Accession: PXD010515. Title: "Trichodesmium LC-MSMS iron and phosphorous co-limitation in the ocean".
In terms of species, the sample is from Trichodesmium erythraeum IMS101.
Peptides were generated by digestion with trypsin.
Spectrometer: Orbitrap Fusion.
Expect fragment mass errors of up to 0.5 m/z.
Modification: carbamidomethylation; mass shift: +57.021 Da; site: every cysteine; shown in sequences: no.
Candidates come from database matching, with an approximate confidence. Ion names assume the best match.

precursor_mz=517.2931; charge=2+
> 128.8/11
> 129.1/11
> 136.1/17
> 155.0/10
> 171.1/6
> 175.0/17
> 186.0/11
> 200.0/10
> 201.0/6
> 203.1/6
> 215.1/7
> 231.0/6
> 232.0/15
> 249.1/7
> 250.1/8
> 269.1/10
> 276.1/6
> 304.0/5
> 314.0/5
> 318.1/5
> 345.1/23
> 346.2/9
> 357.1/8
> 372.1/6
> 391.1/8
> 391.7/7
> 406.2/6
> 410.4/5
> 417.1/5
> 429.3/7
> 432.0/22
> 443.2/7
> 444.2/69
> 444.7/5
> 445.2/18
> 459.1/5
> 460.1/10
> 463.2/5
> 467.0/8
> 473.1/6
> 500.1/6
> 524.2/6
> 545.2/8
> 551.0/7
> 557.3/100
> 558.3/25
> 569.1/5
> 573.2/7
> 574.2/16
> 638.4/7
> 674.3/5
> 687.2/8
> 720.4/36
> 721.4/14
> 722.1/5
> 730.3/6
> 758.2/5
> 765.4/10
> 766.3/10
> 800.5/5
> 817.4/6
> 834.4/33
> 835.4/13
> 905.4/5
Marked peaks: y1 +R = 175.0, y2 +G = 232.0, y3 +I = 345.1, y4 +V = 444.2, y5 +L = 557.3, y6 +Y = 720.4, y7 +N = 834.4, y8 +A = 905.4, b2 +AG = 129.1, b3 +A = 200.0, b4 +N = 314.0, y2-17 = 215.1, y7-17 = 817.4, b5-18 = 459.1, b5-17 = 460.1, b6-17 = 573.2, imm(Y) = 136.1, y5 isotope = 558.3, y6 isotope = 721.4, y7 isotope = 835.4
Putative IDs:
1) AGANYLVIGR, probability 0.99
Calculated monoisotopic mass: 1032.5716 Da | Precursor mass error: +0.0 ppm | Protein's organism: Trichodesmium erythraeum | Neutral mass: 1032.572 Da | Residues the ladder does not order: A1-G2